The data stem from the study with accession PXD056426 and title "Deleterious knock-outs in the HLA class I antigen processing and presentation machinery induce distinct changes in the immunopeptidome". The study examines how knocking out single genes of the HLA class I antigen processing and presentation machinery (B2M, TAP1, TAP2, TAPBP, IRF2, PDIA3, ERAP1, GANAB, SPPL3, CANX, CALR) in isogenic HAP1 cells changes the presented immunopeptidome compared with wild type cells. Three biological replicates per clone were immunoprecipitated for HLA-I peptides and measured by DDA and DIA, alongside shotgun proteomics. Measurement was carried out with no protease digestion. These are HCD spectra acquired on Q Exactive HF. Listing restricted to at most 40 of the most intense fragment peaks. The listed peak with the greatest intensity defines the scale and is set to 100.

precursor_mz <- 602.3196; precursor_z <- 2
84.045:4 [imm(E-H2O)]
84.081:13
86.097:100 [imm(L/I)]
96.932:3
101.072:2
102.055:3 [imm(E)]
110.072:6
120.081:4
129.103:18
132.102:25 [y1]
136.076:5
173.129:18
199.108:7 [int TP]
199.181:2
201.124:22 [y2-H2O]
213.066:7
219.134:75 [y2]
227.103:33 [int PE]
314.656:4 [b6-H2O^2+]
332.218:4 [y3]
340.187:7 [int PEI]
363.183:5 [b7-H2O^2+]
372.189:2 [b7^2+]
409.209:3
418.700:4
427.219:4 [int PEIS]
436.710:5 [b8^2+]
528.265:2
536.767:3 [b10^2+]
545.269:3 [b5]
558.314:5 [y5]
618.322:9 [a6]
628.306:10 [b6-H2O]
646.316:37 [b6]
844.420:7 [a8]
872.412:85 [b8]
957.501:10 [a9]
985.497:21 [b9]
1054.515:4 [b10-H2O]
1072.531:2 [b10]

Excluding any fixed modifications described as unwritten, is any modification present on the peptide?
Negative.

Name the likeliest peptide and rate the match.
REATSTPEISL (secure, 99%)

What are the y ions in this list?
y1, y2, y3 and y5.

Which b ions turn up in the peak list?
b5, b6, b7, b8, b9 and b10.

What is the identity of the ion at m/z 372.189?
Ion: b7^2+. m/z: 372.189. Corresponds to the first 7 residues (REATSTP), charge 2+.